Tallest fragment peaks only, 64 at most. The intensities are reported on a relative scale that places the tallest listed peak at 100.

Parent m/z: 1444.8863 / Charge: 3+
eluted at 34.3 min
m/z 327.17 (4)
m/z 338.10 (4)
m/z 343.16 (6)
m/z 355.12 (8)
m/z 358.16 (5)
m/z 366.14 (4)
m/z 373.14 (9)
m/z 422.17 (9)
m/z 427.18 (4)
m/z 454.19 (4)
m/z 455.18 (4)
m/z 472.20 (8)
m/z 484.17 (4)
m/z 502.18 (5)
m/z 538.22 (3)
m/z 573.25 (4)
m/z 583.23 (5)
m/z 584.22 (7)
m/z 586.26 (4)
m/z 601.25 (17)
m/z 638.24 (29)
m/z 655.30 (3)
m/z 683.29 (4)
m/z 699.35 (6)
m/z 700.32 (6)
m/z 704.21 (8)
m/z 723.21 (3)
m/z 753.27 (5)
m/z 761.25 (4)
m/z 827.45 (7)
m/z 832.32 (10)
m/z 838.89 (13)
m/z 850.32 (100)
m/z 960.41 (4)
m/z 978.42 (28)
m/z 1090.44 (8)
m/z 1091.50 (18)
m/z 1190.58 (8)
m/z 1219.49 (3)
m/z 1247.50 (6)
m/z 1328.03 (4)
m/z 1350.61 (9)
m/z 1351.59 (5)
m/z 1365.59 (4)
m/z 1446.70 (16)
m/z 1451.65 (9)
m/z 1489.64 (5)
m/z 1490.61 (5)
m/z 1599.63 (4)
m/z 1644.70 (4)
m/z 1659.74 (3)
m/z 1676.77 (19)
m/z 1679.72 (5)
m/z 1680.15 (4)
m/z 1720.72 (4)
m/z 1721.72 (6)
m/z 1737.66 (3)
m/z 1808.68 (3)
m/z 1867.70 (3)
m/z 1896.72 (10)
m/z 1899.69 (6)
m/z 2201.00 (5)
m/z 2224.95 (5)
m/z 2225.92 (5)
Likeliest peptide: VEENEVC[+57.0215]DC[+57.0215]GTEEQC[+57.0215]GPDNC[+57.0215]C[+57.0215]NPQTC[+57.0215]VLKPDSEC[+57.0215]DK, strong, 90%
Formula: C166H262N50O72S7
Monoisotopic mass: 4331.6422 Da
Error: -1.2 ppm
Backbone bonds with an ion: 17 of 35
Taxon: Ovis aries
Residues whose order the peaks leave open: V1-E3, C7-C9, G10-C15, G16-D18, N19-N22, P23-Q24, S32-E33, C34-K36
Peak assignments:
| m/z | ion |
|---|---|
| 422.17 | y3 |
| 638.24 | y5 |
| 753.27 | y6 |
| 850.32 | y7 |
| 978.42 | y8 |
| 1091.50 | y9 |
| 1190.58 | y10 |
| 1350.61 | y11 |
| 1451.65 | y12 |
| 1676.77 | y14 |
| 838.89 | y14^2+ |
| 2224.95 | y18 |
| 1247.50 | y21^2+ |
| 1599.63 | y27^2+ |
| 358.16 | b3 |
| 472.20 | b4 |
| 601.25 | b5 |
| 700.32 | b6 |
| 832.32 | y7-H2O |
| 960.41 | y8-H2O |
| 1659.74 | y14-NH3 |
| 1808.68 | y30-NH3^2+ |
| 454.19 | b4-H2O |
| 455.18 | b4-NH3 |
| 583.23 | b5-H2O |
| 584.22 | b5-NH3 |
| 683.29 | b6-NH3 |
| 573.25 | a5 |
| 327.17 | PQT internal |
| 343.16 | NEV internal |
| 355.12 | EEN-H2O internal |
| 373.14 | EEN internal |
| 502.18 | EENE internal |
| 586.26 | PQTC[+57.0215]V internal |
| 699.35 | PQTC[+57.0215]VL internal |
| 704.21 | PDSEC[+57.0215]D internal |

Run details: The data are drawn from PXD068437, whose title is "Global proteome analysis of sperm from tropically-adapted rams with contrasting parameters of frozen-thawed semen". Source species: Ovis aries. Proteins were proteolysed with trypsin. MS/MS acquired on Q Exactive Plus.